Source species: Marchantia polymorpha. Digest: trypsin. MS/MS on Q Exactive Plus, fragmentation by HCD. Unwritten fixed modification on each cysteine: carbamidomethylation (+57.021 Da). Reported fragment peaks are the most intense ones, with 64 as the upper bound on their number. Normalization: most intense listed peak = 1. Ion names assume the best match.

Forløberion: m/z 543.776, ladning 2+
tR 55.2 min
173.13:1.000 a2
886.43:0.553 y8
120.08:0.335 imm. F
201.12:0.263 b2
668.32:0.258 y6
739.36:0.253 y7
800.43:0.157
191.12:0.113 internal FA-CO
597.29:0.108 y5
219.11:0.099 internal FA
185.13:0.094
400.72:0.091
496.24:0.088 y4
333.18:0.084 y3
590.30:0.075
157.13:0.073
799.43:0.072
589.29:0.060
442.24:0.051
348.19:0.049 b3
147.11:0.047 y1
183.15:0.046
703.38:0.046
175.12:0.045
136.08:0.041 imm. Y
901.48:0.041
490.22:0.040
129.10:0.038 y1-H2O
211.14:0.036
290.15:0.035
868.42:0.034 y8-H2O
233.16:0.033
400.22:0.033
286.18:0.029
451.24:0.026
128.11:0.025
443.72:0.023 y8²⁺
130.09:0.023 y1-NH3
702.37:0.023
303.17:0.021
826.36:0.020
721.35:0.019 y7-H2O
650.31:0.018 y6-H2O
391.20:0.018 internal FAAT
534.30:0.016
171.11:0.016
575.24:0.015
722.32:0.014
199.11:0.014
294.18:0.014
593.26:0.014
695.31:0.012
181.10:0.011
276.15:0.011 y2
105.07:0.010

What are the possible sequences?
SIFAATYGEK
Chance of being right: 99%
Likely co-fragmented peptide: ALTPLVAEDR (2+), giving y1 175.12, b2 185.13, b3 286.18, y2 290.15, y4 490.22, y5 589.29, y6 702.37, y7 799.43